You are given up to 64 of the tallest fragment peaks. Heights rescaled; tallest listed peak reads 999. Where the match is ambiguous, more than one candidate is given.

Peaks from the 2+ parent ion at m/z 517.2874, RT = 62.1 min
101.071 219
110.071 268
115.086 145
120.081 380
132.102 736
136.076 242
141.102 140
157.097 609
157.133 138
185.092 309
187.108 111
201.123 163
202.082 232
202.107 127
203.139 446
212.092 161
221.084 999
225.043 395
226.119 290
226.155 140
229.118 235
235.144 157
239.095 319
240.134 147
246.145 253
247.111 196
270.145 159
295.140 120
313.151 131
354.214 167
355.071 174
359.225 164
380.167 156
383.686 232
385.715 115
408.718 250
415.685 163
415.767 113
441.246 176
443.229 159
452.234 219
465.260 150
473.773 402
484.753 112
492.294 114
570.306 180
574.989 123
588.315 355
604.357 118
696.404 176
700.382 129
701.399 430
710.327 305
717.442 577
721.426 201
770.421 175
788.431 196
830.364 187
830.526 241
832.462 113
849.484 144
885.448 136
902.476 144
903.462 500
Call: SPQKFLSNL
Assignment confidence: 99%
PTMs: none | Formula: C47H76N12O14 | Monoisotopic mass: 1032.5604 Da | Precursor error: -0.1 ppm | Share of listed intensity explained: 41% | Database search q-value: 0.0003 | Protein: Microcephalin (MCPH1, Q8NEM0) | Location: 287-295 | Residues the ladder does not order: none
Fragment assignments: 101.071 -> imm. Q, 120.081 -> imm. F, 132.102 -> y1, 157.097 -> a2, 185.092 -> b2, 229.118 -> y2-NH3, 246.145 -> y2, 295.140 -> b3-H2O, 313.151 -> b3, 354.214 -> internal PQK, 385.715 -> b7-H2O²⁺, 441.246 -> b4, 443.229 -> b8-NH3²⁺, 465.260 -> y8-NH3²⁺, 473.773 -> y8²⁺, 570.306 -> b5-H2O, 588.315 -> b5, 701.399 -> b6, 721.426 -> y6, 770.421 -> b7-H2O, 788.431 -> b7, 832.462 -> y7-NH3, 849.484 -> y7, 885.448 -> b8-NH3, 902.476 -> b8

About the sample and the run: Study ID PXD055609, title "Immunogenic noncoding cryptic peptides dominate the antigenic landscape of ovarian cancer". The sample under study is from Homo sapiens. The study asks whether HLA class I presents immunogenic cryptic peptides from noncoding genomic regions in ovarian cancer. HLA-I immunopeptidomics combined with RNA sequencing was applied to five metastatic ovarian tumors, and prioritized cryptic peptides were tested for stimulation of autologous CD8+ T cells. Experimental condition: clinical group: metastatic ovarian cancer; extract: HLA class I immunopeptidome. Proteolytic digestion was not part of the sample preparation. Recorded with HCD fragmentation (instrument: Orbitrap Eclipse).